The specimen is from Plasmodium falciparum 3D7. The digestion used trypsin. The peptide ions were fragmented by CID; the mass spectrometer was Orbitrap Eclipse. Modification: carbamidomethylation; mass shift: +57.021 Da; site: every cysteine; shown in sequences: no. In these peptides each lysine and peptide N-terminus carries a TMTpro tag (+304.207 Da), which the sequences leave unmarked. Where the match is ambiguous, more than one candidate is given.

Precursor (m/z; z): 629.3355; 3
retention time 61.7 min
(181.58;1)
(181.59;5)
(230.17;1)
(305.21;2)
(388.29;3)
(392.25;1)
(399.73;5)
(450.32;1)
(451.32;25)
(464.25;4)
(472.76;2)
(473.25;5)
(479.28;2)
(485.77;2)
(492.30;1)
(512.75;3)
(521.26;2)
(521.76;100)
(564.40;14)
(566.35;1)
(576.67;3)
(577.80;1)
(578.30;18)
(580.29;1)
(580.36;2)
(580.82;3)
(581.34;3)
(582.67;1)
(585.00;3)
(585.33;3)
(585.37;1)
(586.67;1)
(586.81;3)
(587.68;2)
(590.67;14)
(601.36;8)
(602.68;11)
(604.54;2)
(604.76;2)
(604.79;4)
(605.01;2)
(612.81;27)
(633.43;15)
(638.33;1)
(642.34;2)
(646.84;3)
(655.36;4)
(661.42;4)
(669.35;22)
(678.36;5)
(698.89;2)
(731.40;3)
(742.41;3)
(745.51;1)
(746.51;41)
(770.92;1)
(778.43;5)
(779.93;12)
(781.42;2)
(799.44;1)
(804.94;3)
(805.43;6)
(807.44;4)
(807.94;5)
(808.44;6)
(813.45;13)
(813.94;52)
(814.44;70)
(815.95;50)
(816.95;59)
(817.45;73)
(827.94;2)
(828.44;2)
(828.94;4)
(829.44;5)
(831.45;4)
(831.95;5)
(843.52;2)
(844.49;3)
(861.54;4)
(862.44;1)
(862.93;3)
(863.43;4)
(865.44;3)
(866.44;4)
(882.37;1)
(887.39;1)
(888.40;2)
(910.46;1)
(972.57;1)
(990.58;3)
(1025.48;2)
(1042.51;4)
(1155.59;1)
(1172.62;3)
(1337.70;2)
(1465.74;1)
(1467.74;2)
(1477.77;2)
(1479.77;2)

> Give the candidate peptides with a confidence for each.
SSYREDIS(+79.97)IK - 0.99

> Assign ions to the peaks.
521.76 [b6²⁺] | 746.51 [y4-H3PO4] | 612.81 [b8-H3PO4²⁺] | 451.32 [y1] | 669.35 [b9-H3PO4²⁺] | 578.30 [b7²⁺] | 633.43 [y3-H3PO4] | 564.40 [y2] | 399.73 [b4²⁺] | 1042.51 [b6] | 861.54 [y5-H3PO4] | 464.25 [b5²⁺] | 731.40 [y3] | 844.49 [y4] | 512.75 [b6-H2O²⁺] | 990.58 [y6-H3PO4] | 305.21 [cleaved tag] | 642.34 [b3] | 1025.48 [b6-NH3] | 479.28 [b2] | 781.42 [b4-NH3] | 1337.70 [b9-H3PO4] | 698.89 [y9-H3PO4²⁺] | 910.46 [b5-NH3] | 1155.59 [b7] | 392.25 [b1]

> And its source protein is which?
Histone deacetylase complex subunit SAP18, putative (PF3D7_0711400, Q8IBX6), residues 516 to 525.

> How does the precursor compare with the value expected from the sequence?
Expected m/z 629.3354; deviation +0.2 ppm.